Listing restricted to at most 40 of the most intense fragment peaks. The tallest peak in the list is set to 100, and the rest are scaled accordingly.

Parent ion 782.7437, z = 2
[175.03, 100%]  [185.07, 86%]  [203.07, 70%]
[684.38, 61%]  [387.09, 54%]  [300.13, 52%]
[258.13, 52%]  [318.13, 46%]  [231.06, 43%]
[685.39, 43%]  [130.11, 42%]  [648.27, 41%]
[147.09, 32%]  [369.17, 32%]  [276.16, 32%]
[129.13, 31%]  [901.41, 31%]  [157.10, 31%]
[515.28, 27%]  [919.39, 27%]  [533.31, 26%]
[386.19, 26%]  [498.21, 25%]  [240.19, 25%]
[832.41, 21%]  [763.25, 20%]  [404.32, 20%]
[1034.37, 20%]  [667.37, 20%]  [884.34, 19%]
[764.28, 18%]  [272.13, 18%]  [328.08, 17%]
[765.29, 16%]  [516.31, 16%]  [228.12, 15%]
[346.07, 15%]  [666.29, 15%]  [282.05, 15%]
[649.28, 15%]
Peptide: CADPSFS[+79.9663]PS[+79.9663]S[+79.9663]AQK - very weak, 35%; else CADPS[+79.9663]FS[+79.9663]PS[+79.9663]SAQK - very weak, 25%; else CADPS[+79.9663]FS[+79.9663]PSS[+79.9663]AQK - very weak, 25%; else DSDDDS[+79.9663]SDDEQEK - very weak, 5%
Assigned peaks under the best match: 175.03 (b2); 387.09 (b4); 147.09 (y1 or a2); 369.17 (b4-H2O); 129.13 (y1-H2O); 157.10 (b2-H2O); 1034.37 (b9-H2O); 272.13 (b3-H2O); 328.08 (y3-H2O); 346.07 (y3)

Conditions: The sample comes from Mus musculus. The experiment used Orbitrap Fusion Lumos as its mass spectrometer. The fragment scans are low resolution (about ±0.5 m/z).